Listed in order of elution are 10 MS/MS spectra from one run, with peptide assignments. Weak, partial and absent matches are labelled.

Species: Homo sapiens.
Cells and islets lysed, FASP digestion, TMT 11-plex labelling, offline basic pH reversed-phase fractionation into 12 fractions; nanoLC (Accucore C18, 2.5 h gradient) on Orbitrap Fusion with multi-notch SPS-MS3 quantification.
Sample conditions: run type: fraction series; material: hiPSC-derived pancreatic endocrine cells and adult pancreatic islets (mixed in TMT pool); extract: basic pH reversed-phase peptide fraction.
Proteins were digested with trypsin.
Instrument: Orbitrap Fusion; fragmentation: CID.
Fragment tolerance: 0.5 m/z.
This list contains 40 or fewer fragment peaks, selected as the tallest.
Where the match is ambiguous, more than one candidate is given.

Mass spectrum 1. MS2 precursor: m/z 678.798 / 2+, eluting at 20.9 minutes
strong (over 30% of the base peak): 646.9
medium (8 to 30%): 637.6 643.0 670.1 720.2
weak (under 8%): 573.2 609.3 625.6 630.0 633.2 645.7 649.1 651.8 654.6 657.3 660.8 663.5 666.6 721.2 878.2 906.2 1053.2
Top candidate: (tmt)-C(cam)QSDWM(ox)ER
Confidence in the match: probable
Next best: none
Fragment annotation: 720.2 -> b4 | 721.2 -> b4 M+1

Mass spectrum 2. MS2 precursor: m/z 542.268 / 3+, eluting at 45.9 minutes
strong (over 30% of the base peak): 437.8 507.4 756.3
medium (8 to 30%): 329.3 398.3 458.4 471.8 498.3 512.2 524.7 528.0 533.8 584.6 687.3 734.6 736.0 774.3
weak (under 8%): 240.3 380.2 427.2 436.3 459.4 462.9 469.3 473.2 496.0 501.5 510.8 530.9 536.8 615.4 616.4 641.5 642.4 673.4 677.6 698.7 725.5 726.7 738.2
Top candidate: (tmt)-LDTNC(cam)C(cam)GFRPR
Confidence in the match: probable
Next best: none
Fragment annotation: 533.8 -> y8^2 | 584.6 -> y9^2 | 458.4 -> b2 | 673.4 -> b4 | 459.4 -> b2 M+1

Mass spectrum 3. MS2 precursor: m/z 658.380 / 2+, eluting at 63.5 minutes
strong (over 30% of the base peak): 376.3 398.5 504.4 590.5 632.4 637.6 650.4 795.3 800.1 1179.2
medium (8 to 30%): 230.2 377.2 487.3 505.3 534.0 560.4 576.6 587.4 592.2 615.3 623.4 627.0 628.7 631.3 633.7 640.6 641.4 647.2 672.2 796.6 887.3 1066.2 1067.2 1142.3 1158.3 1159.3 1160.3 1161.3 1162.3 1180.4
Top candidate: (tmt)-AEVDLERVR
Confidence in the match: outside chance
Next best: (tmt)-SLGVLQENAR (outside chance)
Fragment annotation for the first candidate: 672.2 -> y5

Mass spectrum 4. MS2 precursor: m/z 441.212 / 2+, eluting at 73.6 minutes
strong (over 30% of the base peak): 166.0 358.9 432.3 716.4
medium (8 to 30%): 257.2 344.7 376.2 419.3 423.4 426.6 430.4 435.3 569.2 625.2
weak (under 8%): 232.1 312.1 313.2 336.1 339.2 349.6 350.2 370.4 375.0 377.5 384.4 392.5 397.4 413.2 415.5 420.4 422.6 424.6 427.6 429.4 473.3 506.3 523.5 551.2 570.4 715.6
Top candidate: no confident match

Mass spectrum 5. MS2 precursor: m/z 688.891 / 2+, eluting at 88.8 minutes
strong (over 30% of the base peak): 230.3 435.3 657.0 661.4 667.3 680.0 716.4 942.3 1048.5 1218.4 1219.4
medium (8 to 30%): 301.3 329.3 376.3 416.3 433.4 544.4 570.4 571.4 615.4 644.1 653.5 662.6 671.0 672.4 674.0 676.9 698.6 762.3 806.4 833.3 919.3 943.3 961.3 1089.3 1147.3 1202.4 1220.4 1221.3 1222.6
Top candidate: (tmt)-VSQATPEFLR
Confidence in the match: secure
Next best: none
Fragment annotation: 435.3 -> y3 | 661.4 -> y5 | 762.3 -> y6 | 833.3 -> y7 | 961.3 -> y8 | 1048.5 -> y9 | 329.3 -> b1 | 416.3 -> b2 | 544.4 -> b3 | 615.4 -> b4 | 716.4 -> b5 | 942.3 -> b7 | 301.3 -> a1 | 680.0 -> p-18^2 | 662.6 -> y5 M+1 | 943.3 -> b7 M+1

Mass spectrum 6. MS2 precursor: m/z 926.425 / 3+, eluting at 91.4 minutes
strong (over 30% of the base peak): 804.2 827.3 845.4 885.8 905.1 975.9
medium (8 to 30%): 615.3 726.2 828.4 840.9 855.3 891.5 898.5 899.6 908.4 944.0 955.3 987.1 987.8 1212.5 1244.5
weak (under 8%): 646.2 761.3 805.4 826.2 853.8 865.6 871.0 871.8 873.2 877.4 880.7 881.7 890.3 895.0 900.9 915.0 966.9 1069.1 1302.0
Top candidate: (tmt)-WAQPDPM(ox)AQAGFYHQPASSGDDR
Confidence in the match: probable
Next best: none
Fragment annotation: 804.2 -> y8 | 853.8 -> y16^2 | 975.9 -> y18^2 | 615.3 -> b3 | 827.3 -> b5 | 855.3 -> b13^2 | 987.1 -> b15^2 | 1244.5 -> b21^2 | 1302.0 -> b22^2 | 966.9 -> y18-18^2 | 805.4 -> y8 M+1 | 828.4 -> b5 M+1

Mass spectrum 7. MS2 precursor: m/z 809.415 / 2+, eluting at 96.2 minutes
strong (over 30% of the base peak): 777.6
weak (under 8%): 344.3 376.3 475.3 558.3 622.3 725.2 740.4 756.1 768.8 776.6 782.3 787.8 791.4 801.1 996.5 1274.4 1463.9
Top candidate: (tmt)-NMM(ox)PSSFAMK(tmt)
Confidence in the match: favoured
Next best: (tmt)-NM(ox)MPSSFAMK(tmt) (outside chance)
Fragment annotation for the first candidate: 376.3 -> y1 | 996.5 -> y7 | 344.3 -> b1 | 475.3 -> b2 | 622.3 -> b3

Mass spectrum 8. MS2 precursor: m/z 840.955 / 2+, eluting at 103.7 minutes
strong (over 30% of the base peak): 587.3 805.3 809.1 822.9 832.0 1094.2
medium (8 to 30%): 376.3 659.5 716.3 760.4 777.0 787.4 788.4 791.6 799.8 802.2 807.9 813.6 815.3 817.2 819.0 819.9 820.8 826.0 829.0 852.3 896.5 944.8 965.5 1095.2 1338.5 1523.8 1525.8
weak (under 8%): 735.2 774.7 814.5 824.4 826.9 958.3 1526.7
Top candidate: (tmt)-LGC(cam)YELEPNK(tmt)
Confidence in the match: secure
Next best: none
Fragment annotation: 376.3 -> y1 | 587.3 -> y3 | 716.3 -> y4 | 958.3 -> y6 | 1338.5 -> y9 | 852.3 -> b5 | 965.5 -> b6 | 1094.2 -> b7 | 824.4 -> a5 | 832.0 -> p-18^2 | 1095.2 -> b7 M+1

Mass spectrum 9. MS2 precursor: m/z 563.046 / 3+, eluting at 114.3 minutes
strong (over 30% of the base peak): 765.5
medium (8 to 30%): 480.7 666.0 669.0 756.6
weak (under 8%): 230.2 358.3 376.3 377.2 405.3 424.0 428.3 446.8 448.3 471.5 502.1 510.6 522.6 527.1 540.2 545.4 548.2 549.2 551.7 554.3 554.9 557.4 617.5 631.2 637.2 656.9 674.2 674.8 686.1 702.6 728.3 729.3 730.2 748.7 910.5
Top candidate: (tmt)-LQDVRLK(tmt)K(tmt)
Confidence in the match: favoured
Next best: none
Fragment annotation: 376.3 -> y1 | 502.1 -> y4^2 | 471.5 -> b2

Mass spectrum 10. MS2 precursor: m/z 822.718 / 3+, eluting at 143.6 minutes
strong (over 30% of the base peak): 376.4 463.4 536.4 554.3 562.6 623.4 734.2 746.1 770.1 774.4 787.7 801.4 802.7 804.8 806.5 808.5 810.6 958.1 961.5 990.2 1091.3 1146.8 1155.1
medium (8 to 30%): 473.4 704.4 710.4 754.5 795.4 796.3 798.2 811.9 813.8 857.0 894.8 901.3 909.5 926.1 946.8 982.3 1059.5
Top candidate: (tmt)-GLWMDC(cam)VTQSTGM(ox)MSC(cam)K(tmt)
Confidence in the match: uncertain
Next best: (tmt)-GLWMDC(cam)VTQSTGMM(ox)SC(cam)K(tmt) (outside chance)
Fragment annotation for the first candidate: 376.4 -> y1 | 536.4 -> y2 | 623.4 -> y3 | 754.5 -> y4 | 901.3 -> y5 | 1059.5 -> y7 | 704.4 -> b10^2 | 857.0 -> b13^2 | 746.1 -> b11-18^2 | 774.4 -> b12-18^2